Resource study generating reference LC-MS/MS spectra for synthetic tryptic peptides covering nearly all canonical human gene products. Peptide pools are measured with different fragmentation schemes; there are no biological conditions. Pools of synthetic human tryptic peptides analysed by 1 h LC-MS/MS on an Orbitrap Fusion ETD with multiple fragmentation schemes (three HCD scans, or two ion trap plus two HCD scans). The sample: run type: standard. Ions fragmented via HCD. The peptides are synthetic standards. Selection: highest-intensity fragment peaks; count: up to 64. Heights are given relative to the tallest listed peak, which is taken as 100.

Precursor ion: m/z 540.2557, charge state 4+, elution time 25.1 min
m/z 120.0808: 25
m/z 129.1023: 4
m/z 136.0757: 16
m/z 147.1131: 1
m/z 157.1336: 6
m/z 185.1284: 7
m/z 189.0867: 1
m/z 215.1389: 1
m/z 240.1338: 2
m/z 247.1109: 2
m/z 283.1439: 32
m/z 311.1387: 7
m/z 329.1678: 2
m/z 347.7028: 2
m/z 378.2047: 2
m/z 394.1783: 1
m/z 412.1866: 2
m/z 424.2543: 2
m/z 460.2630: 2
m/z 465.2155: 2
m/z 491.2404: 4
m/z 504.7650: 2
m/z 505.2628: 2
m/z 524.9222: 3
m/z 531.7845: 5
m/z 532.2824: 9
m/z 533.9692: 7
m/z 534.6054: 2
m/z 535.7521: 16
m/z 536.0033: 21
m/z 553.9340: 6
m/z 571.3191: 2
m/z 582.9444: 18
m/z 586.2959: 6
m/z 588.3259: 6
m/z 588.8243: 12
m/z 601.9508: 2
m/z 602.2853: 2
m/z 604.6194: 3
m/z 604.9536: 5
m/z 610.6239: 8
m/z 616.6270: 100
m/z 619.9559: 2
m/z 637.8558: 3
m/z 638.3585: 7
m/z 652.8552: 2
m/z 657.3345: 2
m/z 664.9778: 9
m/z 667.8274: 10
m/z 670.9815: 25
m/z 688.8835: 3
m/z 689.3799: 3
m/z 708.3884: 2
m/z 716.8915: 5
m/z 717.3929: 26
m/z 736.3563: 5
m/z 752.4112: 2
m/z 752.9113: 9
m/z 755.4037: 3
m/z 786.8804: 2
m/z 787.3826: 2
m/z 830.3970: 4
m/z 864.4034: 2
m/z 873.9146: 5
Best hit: FYTSSTHYYGQETYVRR (0.99)
PTMs: none
Chemical formula: C98H136N26O30
Calculated monoisotopic mass: 2156.9916 Da
Error: +1.0 ppm
Matched intensity: 64%
Bond coverage: 10 of 16
Precursor neutral mass: 2156.994 Da
Fragment ions:
m/z 120.0808: 25 = imm(F)
m/z 129.1023: 4 = none
m/z 136.0757: 16 = imm(Y)
m/z 147.1131: 1 = none
m/z 157.1336: 6 = none
m/z 185.1284: 7 = none
m/z 189.0867: 1 = internal TS
m/z 215.1389: 1 = none
m/z 240.1338: 2 = none
m/z 247.1109: 2 = none
m/z 283.1439: 32 = a2
m/z 311.1387: 7 = b2
m/z 329.1678: 2 = none
m/z 347.7028: 2 = y5++
m/z 378.2047: 2 = none
m/z 394.1783: 1 = b3-H2O
m/z 412.1866: 2 = b3
m/z 424.2543: 2 = none
m/z 460.2630: 2 = none
m/z 465.2155: 2 = none
m/z 491.2404: 4 = y11+++
m/z 504.7650: 2 = y8++
m/z 505.2628: 2 = y8++ iso1
m/z 524.9222: 3 = y12+++
m/z 531.7845: 5 = none
m/z 532.2824: 9 = none
m/z 533.9692: 7 = none
m/z 534.6054: 2 = none
m/z 535.7521: 16 = p-H2O++++
m/z 536.0033: 21 = p-NH3++++
m/z 553.9340: 6 = y13+++
m/z 571.3191: 2 = none
m/z 582.9444: 18 = y14+++
m/z 586.2959: 6 = y9++
m/z 588.3259: 6 = none
m/z 588.8243: 12 = none
m/z 601.9508: 2 = none
m/z 602.2853: 2 = none
m/z 604.6194: 3 = none
m/z 604.9536: 5 = none
m/z 610.6239: 8 = none
m/z 616.6270: 100 = y15+++
m/z 619.9559: 2 = none
m/z 637.8558: 3 = none
m/z 638.3585: 7 = none
m/z 652.8552: 2 = none
m/z 657.3345: 2 = none
m/z 664.9778: 9 = none
m/z 667.8274: 10 = y10++
m/z 670.9815: 25 = y16+++
m/z 688.8835: 3 = none
m/z 689.3799: 3 = none
m/z 708.3884: 2 = none
m/z 716.8915: 5 = none
m/z 717.3929: 26 = none
m/z 736.3563: 5 = y11++
m/z 752.4112: 2 = none
m/z 752.9113: 9 = none
m/z 755.4037: 3 = none
m/z 786.8804: 2 = y12++
m/z 787.3826: 2 = y12++ iso1
m/z 830.3970: 4 = y13++
m/z 864.4034: 2 = none
m/z 873.9146: 5 = y14++